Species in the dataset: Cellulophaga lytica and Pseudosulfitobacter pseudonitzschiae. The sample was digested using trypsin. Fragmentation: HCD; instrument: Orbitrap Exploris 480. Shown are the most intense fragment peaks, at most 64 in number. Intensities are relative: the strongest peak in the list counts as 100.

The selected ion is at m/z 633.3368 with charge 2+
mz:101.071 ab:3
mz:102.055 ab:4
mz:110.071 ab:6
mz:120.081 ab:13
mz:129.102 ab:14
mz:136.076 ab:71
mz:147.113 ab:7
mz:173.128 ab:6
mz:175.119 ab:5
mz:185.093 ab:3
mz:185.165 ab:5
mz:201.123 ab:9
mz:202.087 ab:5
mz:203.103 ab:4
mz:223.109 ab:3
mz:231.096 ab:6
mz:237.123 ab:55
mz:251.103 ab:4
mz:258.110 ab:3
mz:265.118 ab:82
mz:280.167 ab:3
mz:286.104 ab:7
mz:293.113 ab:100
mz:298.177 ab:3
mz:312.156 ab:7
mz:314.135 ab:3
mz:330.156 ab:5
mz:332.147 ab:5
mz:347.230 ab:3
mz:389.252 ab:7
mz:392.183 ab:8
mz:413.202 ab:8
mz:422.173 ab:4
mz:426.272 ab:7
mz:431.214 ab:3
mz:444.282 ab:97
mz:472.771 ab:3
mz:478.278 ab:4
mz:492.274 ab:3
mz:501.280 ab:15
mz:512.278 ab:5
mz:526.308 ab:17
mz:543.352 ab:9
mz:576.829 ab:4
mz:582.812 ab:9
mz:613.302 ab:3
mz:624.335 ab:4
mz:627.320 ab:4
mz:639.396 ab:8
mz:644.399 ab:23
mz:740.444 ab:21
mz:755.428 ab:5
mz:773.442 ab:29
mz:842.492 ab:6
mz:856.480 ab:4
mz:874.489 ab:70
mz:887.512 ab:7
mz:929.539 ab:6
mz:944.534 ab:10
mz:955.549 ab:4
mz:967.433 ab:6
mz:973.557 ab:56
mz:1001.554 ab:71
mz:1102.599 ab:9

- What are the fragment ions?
  m/z 175.12: y1
m/z 389.25: y3
m/z 526.31: y4
m/z 639.40: y5
m/z 740.44: y6
m/z 887.51: y7
m/z 944.53: y8
m/z 472.77: y8^2
m/z 1001.55: y9
m/z 501.28: y9^2
m/z 582.81: y10^2
m/z 265.12: b2
m/z 492.27: y9-H2O^2
m/z 237.12: a2
m/z 624.34: parent-H2O^2
m/z 110.07: imm(H)
m/z 120.08: imm(F)
m/z 136.08: imm(Y)

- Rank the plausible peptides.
  * TYGGFTIHTLR (very high)

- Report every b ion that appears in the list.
  b2.

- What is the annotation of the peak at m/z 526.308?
  The ion y4 accounts for m/z 526.308: the last 4 residues (HTLR), charge 1+.

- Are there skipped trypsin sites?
  Missed cleavages: none.

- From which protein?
  DUF2314 domain-containing protein (Celly_1265, F0RGR4, Cellulophaga lytica), residues 120 to 130.